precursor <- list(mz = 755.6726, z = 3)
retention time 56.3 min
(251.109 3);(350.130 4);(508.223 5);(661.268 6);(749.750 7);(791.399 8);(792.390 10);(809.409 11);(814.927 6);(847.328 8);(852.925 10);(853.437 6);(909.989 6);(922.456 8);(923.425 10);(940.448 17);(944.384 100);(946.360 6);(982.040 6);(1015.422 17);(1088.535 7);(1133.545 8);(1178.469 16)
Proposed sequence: QHETTLVMFYAPWC(cam)GHC(cam)K (0.90)
Elemental formula: C101H145N27O27S3 | Monoisotopic mass: 2263.9965 Da | Mass error: -0.2 ppm | Bond coverage: 6 of 17 | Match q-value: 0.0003
Peak labels: 508.22 [y8^2], 791.40 [b7-H2O], 792.39 [b7-NH3], 809.41 [b7], 847.33 [y6], 922.46 [b8-H2O], 923.43 [b8-NH3], 940.45 [b8], 944.38 [y7], 1015.42 [y8], 1178.47 [y9]

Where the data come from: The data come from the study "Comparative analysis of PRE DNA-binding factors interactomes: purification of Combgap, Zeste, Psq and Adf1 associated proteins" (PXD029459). organism=Drosophila melanogaster. Conditions of this sample: strain: S2 cells; material: nuclear extract; extract: immunoprecipitation eluate. Proteins were cut into peptides with trypsin. MS instrument: Orbitrap Fusion Lumos.